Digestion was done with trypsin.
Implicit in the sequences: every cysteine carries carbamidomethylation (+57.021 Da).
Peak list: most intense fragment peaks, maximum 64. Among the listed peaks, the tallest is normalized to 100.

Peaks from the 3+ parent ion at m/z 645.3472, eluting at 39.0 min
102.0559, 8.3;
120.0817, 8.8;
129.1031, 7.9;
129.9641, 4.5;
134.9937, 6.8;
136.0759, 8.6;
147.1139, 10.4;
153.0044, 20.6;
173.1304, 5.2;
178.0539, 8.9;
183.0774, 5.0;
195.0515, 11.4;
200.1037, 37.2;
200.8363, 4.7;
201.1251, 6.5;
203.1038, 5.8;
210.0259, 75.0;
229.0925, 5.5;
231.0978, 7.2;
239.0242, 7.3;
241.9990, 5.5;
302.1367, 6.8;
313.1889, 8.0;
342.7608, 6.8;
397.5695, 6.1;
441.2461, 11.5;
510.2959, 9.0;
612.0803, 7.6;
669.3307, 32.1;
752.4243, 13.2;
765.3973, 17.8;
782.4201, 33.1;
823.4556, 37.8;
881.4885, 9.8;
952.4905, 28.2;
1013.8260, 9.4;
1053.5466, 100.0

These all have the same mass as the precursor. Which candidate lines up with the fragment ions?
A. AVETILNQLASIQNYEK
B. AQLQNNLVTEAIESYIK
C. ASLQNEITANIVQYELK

Best fit: B

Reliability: very high, 99%
Peak identities: 102.06 (Imm-E); 129.10 (y1-H2O); 136.08 (Imm-Y); 147.11 (y1); 173.13 (internal VT-CO); 183.08 (b2-NH3); 200.10 (b2); 201.13 (internal VT); 203.10 (internal TE-CO); 229.09 (internal NN); 231.10 (internal TE); 302.14 (internal TEA); 313.19 (b3); 441.25 (b4); 510.30 (y4); 669.33 (b6); 752.42 (y6); 765.40 (b7-NH3); 782.42 (b7); 823.46 (y7); 881.49 (b8); 952.49 (y8); 1053.55 (y9)